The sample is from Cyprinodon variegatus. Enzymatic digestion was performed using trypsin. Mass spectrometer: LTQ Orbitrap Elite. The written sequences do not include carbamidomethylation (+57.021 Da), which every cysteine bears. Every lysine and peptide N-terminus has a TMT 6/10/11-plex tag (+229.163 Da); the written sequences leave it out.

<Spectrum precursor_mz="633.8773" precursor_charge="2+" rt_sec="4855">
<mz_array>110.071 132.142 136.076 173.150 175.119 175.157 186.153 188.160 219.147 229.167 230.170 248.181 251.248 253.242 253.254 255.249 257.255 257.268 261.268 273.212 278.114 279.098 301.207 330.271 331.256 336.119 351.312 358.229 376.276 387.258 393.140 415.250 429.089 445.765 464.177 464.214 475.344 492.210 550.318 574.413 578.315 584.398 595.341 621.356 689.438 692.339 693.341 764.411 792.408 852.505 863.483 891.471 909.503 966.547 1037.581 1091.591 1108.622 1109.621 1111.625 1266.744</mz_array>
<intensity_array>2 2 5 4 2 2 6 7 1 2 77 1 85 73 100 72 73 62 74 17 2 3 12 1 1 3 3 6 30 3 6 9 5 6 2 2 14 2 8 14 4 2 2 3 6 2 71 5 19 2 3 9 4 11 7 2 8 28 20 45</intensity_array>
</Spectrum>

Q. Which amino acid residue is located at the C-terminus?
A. Lysine [K].

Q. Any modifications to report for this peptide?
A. No, none.

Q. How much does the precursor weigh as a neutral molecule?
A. That works out to 1265.740 Da: (m/z − 1.00728) × 2.

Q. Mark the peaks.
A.
376.276  y1 +K
475.344  y2 +V
574.413  y3 +V
689.438  y4 +D
852.505  y5 +Y
966.547  y7 +GG
301.207  b1 +A
358.229  b2 +G
415.250  b3 +G
578.315  b4 +Y
693.341  b5 +D
792.408  b6 +V
891.471  b7 +V
273.212  a1
387.258  a3
550.318  a4
764.411  a6
863.483  a7
1266.744  p
278.114  internal GGY
336.119  internal GYD
393.140  internal GGYD
136.076  Imm-Y
230.170  intact tag

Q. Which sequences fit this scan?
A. AGGYDVVK 0.99

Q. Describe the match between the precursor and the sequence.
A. Using the theoretical m/z of 633.8765, one obtains an error of +1.2 ppm.

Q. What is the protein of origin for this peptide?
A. Si:ch211-103n10.5 (A0A3Q2CTK4), residues 56 to 63.

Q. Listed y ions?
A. y1, y2, y3, y4, y5 and y7.